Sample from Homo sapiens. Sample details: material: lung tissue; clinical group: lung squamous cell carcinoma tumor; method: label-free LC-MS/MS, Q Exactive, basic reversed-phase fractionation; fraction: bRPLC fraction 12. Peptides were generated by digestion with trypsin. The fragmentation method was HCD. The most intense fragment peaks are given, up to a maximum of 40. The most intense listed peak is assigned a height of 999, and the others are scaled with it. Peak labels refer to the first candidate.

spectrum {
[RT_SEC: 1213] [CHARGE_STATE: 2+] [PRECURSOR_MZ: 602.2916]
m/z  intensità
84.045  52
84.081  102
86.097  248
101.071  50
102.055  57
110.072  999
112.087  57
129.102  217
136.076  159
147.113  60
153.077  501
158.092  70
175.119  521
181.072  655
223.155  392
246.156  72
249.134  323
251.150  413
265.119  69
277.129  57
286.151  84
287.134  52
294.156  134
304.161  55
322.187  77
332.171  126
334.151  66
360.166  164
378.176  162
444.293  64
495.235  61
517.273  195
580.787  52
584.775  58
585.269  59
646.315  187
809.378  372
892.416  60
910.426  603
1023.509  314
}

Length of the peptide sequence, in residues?
Residue count: 9.

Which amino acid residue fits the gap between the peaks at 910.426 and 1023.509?
Peak-to-peak difference 113.083; matches leucine or isoleucine (L/I), residue mass 113.084.

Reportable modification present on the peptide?
Yes. To report: carbamylation on the N-terminus.

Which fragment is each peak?
175.12 y(1) +R
304.16 y(2) +E
517.27 y(4) +NV
646.32 y(5) +E
809.38 y(6) +Y
910.43 y(7) +T
1023.51 y(8) +L
181.07 b(1) +(+43.01)-H
294.16 b(2) +L
158.09 y(1)-NH3
286.15 y(2)-H2O
287.13 y(2)-NH3
892.42 y(7)-H2O
153.08 a(1)
265.12 internal TY
84.05 immonium E-H2O
86.10 immonium L/I
102.06 immonium E
110.07 immonium H
112.09 immonium R-NH3
136.08 immonium Y

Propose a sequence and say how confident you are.
(+43.01)-HLTYENVER
How sure: 0.99

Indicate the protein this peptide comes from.
Ras-related protein Rab-11B (RAB11B, Q15907), residues 96 to 104; number of other genes with the same peptide: 1.

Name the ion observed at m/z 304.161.
The ion y(2) accounts for m/z 304.161: the last 2 residues (ER), charge 1+.